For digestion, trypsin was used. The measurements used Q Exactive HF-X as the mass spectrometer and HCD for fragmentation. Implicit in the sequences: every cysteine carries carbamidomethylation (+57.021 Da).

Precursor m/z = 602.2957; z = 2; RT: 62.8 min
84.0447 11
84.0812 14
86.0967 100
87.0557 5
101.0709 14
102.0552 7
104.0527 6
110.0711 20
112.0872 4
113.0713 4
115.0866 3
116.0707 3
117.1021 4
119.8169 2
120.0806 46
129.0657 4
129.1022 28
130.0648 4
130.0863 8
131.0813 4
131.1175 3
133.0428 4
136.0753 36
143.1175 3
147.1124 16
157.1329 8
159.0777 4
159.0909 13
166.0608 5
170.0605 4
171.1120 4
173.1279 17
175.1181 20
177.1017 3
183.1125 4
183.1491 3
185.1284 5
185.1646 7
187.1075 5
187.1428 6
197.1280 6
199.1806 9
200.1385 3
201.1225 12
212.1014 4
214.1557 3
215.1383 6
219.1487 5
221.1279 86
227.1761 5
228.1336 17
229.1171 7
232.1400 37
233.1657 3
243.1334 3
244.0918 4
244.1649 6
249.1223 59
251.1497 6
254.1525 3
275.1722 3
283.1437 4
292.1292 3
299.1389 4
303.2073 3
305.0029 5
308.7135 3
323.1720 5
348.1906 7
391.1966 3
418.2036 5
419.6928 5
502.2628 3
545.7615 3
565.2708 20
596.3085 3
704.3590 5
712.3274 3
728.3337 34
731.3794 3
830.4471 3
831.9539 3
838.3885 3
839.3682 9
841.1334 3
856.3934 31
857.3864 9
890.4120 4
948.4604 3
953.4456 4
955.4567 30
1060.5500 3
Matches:
1. TFVQYFADGR - 99%
Calculated monoisotopic mass: 1202.5720 Da
Precursor error: +4.0 ppm
Backbone bonds with an ion: 7 of 9
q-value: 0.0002
Neutral mass: 1202.577 Da
Fragment matches: 175.1181: y1, 232.1400: y2, 418.2036: y4, 565.2708: y5, 728.3337: y6, 856.3934: y7, 955.4567: y8, 249.1223: b2, 348.1906: b3, 838.3885: y7-H2O, 839.3682: y7-NH3, 419.6928: y7-H2O++, 221.1279: a2, 200.1385: internal-VQ-CO, 228.1336: internal-VQ, 244.0918: internal-ADG, 292.1292: internal-QY, 391.1966: internal-VQY, 84.0447: imm. Q-NH3, 101.0709: imm. Q, 112.0872: imm. R-NH3, 120.0806: imm. F, 136.0753: imm. Y